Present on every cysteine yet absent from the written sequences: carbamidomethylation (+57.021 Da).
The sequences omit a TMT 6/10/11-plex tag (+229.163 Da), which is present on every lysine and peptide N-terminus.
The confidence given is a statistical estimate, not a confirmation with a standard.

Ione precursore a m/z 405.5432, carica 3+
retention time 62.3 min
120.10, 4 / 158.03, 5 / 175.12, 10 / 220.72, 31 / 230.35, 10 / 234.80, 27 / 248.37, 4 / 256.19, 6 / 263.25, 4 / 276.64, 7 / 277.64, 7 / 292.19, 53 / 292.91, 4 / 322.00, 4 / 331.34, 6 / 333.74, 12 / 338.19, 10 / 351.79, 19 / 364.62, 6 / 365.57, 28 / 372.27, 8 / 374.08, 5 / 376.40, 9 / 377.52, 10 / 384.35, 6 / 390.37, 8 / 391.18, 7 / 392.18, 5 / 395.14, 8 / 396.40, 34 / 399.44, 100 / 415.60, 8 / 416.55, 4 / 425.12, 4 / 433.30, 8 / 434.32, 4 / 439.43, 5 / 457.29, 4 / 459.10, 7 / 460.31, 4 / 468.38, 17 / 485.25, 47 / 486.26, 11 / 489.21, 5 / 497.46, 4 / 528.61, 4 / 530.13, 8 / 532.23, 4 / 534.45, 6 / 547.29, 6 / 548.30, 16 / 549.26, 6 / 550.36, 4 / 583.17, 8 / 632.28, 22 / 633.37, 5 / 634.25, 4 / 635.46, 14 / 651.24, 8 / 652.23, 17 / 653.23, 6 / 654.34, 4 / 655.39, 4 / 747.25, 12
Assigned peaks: y1 (175.12), y2 (338.19), y3 (485.25), y4 (632.28), y5 (747.25), b1 (331.34), b2 (468.38), b2++ (234.80), b3 (583.17), b3++ (292.19), prec-H2O+++ (399.44), immonium F (120.10), y3 M+1 (486.26), y4 M+1 (633.37)
Peptide: THDFFYR, probability 0.99
Chemical formula: C55[13C]4H80N13[15N]O14
Calculated mass: 1213.6083 Da
Matched intensity: 44%
Source protein: sn-1-specific diacylglycerol lipase (PAPYR_246, A0ABQ8V050)
Location: 736-742
Organism: Paratrimastix pyriformis

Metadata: The sample comes from Paratrimastix pyriformis. Experimental condition: material: cells; tmt channels: differential centrifugation subcellular fractions (LOPIT). Digestion enzyme: trypsin. Instrument used: Orbitrap Fusion. Fragmentation used: CID. Fragments were measured at unit resolution, so match them within 0.5 m/z.